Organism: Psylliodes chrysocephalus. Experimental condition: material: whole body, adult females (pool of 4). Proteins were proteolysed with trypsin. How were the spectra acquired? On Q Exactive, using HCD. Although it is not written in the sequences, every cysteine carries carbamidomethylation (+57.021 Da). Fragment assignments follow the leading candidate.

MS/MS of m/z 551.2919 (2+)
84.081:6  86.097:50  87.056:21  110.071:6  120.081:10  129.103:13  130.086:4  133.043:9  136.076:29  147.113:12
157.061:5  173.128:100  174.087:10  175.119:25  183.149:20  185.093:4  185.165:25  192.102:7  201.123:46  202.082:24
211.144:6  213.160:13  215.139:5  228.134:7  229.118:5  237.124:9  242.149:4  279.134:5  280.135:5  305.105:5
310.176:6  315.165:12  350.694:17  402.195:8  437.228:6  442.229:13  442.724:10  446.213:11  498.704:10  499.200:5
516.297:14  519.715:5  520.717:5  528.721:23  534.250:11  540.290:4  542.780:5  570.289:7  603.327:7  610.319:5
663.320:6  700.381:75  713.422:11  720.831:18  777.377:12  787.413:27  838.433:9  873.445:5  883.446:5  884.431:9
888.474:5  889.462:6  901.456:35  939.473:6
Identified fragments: [(175.119, "y1"), (516.297, "y4"), (603.327, "y5"), (700.381, "y6"), (350.694, "y6++"), (787.413, "y7"), (901.456, "y8"), (201.123, "b2"), (315.165, "b3"), (402.195, "b4"), (883.446, "y8-H2O"), (884.431, "y8-NH3"), (442.229, "y8-H2O++"), (173.128, "a2"), (542.780, "prec-NH3++"), (174.087, "int(NS-CO)"), (183.149, "int(PL-CO)"), (185.093, "int(SP)"), (202.082, "int(NS)"), (211.144, "int(PL)"), (228.134, "int(LN)"), (86.097, "imm L/I"), (87.056, "imm N")]
Match: SLNSPSPLMR
Probability correct: 99%
Modified residues: none; Monoisotopic mass: 1100.5648 Da; Explained intensity: 60%; Backbone bonds with an ion: 6 of 9; Source protein: Uncharacterized protein (PSYICH_LOCUS4608, A0A9P0G9U7)